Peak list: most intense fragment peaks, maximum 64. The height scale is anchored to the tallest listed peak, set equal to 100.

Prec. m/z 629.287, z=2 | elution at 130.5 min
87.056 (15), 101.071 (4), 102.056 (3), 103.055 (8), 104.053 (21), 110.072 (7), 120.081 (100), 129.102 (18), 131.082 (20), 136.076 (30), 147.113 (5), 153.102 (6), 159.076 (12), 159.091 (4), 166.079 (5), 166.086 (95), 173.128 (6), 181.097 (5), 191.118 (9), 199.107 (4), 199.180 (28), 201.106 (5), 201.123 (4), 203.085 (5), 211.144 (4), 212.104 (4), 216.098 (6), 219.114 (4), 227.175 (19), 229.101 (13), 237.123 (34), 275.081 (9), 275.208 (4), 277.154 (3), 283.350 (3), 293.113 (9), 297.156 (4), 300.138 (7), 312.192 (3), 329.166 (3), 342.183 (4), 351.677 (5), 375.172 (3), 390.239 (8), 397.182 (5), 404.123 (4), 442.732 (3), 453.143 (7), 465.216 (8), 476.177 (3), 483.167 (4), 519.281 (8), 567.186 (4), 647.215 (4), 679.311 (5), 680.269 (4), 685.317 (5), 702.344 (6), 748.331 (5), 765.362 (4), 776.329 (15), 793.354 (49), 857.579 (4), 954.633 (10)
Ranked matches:
#1 LLYEC(cam)NPMAF	firm
Modified residues: carbamidomethylation on C5 | Chemical formula: C57H84N12O16S2 | Monoisotopic mass: 1256.5570 Da | Bond coverage: 7 of 9 | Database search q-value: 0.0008 | Protein match: Fructose-1,6-bisphosphatase 1 (fbp1b, A0A8C4GRA8) | Observed mass: 1256.559 Da | Specificity: one end was not made by the enzyme | Order not shown by the fragments: P7-M8
Ions assigned: {"Imm-N": 87.06, "Imm-E": 102.06, "Imm-M": 104.05, "Imm-F": 120.08, "Imm-Y": 136.08, "y(1)+": 166.09, "a(2)+": 199.18, "internal PM-CO": 201.11, "internal MA": 203.09, "internal NP": 212.10, "y(2)-H2O+": 219.11, "b(2)+": 227.18, "internal PM": 229.10, "y(2)+": 237.12, "internal C(cam)N": 275.08, "internal LY": 277.15, "internal YE": 293.11, "internal PMA": 300.14, "b(3)+": 390.24, "internal EC(cam)N": 404.12, "internal YEC(cam)": 453.14, "y(4)+": 465.22, "b(4)+": 519.28, "internal YEC(cam)N": 567.19, "b(5)+": 679.31, "a(6)+": 765.36, "b(6)-NH3+": 776.33, "b(6)+": 793.35}

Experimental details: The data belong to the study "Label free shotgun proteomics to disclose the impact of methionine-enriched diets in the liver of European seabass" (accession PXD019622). Source species: Dicentrarchus labrax. Sample conditions: material: liver; time: 85 days of feeding. Enzymatic digestion was performed using trypsin. Data acquired on Q Exactive.